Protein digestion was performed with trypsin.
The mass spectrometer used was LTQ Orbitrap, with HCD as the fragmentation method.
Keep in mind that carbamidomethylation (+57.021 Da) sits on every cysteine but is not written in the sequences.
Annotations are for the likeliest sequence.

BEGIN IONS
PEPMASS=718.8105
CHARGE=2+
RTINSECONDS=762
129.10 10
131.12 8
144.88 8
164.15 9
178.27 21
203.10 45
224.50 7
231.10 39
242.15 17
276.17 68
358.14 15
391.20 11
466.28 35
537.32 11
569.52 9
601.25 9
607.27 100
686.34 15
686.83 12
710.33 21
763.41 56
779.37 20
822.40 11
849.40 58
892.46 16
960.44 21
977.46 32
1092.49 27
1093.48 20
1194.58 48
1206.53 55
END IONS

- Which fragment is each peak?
  203.10: a2, 231.10: b2, 276.17: y2, 358.14: NDQ internal, 391.20: y3, 607.27: y5, 849.40: y7, 960.44: y8-NH3, 977.46: y8, 1092.49: y9, 1206.53: y10

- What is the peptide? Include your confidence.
  TENDQEISEDTR - 0.99

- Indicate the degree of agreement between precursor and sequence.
  The calculated m/z equals 718.8104; accordingly, the error equals +0.1 ppm.